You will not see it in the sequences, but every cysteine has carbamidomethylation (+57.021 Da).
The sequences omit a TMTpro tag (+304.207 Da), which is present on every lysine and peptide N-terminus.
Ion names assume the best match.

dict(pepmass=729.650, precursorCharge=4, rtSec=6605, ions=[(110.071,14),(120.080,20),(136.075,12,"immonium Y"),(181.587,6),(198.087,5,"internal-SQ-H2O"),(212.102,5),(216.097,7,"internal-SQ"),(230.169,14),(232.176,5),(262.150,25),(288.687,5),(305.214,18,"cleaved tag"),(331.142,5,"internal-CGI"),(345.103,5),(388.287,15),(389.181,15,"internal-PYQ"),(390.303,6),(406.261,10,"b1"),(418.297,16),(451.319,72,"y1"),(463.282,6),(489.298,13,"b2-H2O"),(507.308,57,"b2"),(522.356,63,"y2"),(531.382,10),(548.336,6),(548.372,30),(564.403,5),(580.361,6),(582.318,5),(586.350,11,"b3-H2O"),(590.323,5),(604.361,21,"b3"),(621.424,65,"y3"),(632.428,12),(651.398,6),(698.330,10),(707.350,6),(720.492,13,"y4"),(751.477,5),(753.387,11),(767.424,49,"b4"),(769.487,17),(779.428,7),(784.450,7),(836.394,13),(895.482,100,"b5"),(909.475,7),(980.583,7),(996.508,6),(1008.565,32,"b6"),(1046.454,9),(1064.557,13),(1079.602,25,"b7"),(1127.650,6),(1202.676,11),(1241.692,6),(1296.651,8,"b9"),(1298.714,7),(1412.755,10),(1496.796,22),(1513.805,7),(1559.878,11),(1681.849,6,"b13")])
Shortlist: {"TTPYQIACGISQGLADNTVVAK": "99%"}
Modified residues: only the fixed ones | Backbone bonds with an ion: 13 of 21 | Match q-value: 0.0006 | Source protein: Threonine--tRNA ligase 1, cytoplasmic (Tars1, Q9D0R2) | Location: 99-120 | Protein's organism: Mus musculus | Order not fixed by the main ion series: C8-G9, I10-G13, L14-T18

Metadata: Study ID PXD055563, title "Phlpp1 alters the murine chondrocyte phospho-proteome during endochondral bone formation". Taxon: Mus musculus. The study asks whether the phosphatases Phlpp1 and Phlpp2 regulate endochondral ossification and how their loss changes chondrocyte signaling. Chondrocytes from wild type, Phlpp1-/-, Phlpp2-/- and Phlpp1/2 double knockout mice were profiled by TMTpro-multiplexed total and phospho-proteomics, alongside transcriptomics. Recorded for this sample: material: chondrocytes; extract: total protein (unenriched); fraction: 12. The proteins had been digested by trypsin. The mass spectrometer used for acquisition was Orbitrap Fusion Lumos.